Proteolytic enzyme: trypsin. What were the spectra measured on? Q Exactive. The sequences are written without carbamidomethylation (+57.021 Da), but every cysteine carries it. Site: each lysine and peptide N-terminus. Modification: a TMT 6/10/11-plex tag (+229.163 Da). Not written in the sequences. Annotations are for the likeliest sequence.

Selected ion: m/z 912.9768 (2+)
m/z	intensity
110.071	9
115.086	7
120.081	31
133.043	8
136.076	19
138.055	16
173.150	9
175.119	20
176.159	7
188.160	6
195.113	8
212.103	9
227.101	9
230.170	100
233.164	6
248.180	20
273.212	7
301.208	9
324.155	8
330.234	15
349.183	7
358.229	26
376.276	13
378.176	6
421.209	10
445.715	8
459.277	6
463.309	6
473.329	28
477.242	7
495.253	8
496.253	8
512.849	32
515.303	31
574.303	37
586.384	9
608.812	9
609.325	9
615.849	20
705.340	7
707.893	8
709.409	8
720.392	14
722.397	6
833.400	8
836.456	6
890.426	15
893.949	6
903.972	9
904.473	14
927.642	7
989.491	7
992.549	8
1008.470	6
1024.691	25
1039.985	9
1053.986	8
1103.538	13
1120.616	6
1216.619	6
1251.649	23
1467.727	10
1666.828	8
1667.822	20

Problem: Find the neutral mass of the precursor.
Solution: 1823.939 Da, obtained as 2 × (m/z − 1.00728).

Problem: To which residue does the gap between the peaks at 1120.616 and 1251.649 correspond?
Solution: Subtraction gives 131.033, which matches the residue mass of methionine (M) (131.040).

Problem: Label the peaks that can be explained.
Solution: 120.08 imm F, 175.12 y1, 230.17 tag ion, 330.23 a1, 349.18 y3, 358.23 b1, 459.28 b2, 496.25 y4, 574.30 b3, 609.33 y5, 705.34 b4, 833.40 b5, 836.46 y7, 890.43 b6, 903.97 prec-H2O++, 904.47 prec-NH3++, 989.49 b7, 992.55 y9, 1103.54 b8, 1120.62 y10, 1216.62 b9, 1251.65 y11, 1467.73 y13

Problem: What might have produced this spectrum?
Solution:
* QTDMQGVNLLFSSR (confidence 0.99)

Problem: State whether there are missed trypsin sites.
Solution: There are none.